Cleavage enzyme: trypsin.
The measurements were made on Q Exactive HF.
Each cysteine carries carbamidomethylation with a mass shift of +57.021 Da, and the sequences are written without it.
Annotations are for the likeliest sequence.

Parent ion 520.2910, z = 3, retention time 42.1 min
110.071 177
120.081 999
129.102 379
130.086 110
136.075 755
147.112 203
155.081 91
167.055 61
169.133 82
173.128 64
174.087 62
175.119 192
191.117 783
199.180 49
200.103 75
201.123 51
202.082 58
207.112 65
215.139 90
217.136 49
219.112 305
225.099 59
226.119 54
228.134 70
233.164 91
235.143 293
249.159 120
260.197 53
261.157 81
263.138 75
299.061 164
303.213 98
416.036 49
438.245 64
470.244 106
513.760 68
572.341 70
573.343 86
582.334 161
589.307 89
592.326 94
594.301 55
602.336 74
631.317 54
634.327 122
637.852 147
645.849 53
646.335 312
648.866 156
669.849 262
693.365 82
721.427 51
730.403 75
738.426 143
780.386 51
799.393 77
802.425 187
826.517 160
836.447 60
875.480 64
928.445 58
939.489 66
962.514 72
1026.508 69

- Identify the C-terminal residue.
  Lysine, K.

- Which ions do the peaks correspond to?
  147.112 → y_1
261.157 → y_2
826.517 → y_7
592.326 → y_10²⁺
648.866 → y_11²⁺
730.403 → y_12²⁺
263.138 → b_2
129.102 → y_1-H2O
130.086 → y_1-NH3
235.143 → a_2
136.075 → imm. Y

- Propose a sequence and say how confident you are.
  1. VYLNNEPLKNLNK 99%